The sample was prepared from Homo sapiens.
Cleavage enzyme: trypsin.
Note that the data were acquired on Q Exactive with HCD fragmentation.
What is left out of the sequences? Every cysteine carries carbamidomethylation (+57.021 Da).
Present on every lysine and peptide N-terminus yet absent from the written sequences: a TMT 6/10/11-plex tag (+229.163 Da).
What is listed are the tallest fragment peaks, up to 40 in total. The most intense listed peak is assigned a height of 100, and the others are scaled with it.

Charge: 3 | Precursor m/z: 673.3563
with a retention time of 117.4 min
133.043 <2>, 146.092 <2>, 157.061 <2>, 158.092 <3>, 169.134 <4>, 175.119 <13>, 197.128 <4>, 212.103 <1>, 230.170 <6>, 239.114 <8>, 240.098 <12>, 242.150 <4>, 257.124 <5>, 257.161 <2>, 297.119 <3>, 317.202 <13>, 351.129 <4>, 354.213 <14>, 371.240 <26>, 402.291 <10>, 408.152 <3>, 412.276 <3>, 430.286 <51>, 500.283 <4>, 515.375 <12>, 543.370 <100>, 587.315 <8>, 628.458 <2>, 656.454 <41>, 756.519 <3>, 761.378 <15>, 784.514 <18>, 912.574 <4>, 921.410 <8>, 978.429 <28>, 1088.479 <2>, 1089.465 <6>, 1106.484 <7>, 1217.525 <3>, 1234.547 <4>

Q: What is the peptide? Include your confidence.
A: SLIIQQQGCSSSEPVR
Posterior probability: 0.99

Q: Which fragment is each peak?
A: immonium C(cam) at 133.043, y1-NH3 at 158.092, int(PV-CO) at 169.134, y1 at 175.119, int(PV) at 197.128, intact tag at 230.170, int(IQ) at 242.150, int(QQ) at 257.124, y2-NH3 at 257.161, b1 at 317.202, y3-NH3 at 354.213, y3 at 371.240, a2 at 402.291, b2-H2O at 412.276, b2 at 430.286, y4 at 500.283, a3 at 515.375, b3 at 543.370, y5 at 587.315, a4 at 628.458, b4 at 656.454, a5 at 756.519, y7 at 761.378, b5 at 784.514, b6 at 912.574, y8 at 921.410, y9 at 978.429, y10-H2O at 1088.479, y10-NH3 at 1089.465, y10 at 1106.484, y11-NH3 at 1217.525, y11 at 1234.547